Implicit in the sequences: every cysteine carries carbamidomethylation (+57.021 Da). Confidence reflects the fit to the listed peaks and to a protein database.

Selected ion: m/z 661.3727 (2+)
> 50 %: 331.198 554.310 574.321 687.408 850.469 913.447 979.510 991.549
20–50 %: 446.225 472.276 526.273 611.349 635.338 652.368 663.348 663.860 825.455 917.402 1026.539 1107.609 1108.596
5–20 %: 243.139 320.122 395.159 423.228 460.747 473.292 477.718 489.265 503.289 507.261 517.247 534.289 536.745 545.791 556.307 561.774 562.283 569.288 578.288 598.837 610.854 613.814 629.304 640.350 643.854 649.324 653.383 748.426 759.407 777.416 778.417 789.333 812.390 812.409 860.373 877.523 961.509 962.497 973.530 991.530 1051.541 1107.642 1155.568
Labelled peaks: 331.198: y3 | 446.225: y4 | 574.321: y5 | 687.408: y6 | 850.469: y7 | 979.510: y8 | 1107.609: y9 | 554.310: y9^2 | 610.854: y10^2 | 472.276: b4 | 635.338: b5 | 748.426: b6 | 991.549: b8 | 556.307: y5-H2O | 961.509: y8-H2O | 545.791: y9-NH3^2 | 973.530: b8-H2O | 652.368: precursor-H2O^2
Peptide matches: {"TLKEYLKDPSK": "high, 99%"}
Molecular formula: C60H100N14O19 | Calculated mass: 1320.7289 Da | Error: +1.5 ppm | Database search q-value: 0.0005 | Neutral mass: 1320.731 Da

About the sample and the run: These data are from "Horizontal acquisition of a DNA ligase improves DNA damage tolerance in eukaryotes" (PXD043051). organism=Adineta vaga. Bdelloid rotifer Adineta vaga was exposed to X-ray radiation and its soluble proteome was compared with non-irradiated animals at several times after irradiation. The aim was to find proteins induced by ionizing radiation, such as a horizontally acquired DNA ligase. Experimental condition: material: whole animal soluble protein extract. Digest: trypsin. Mass spectrometer: timsTOF Pro.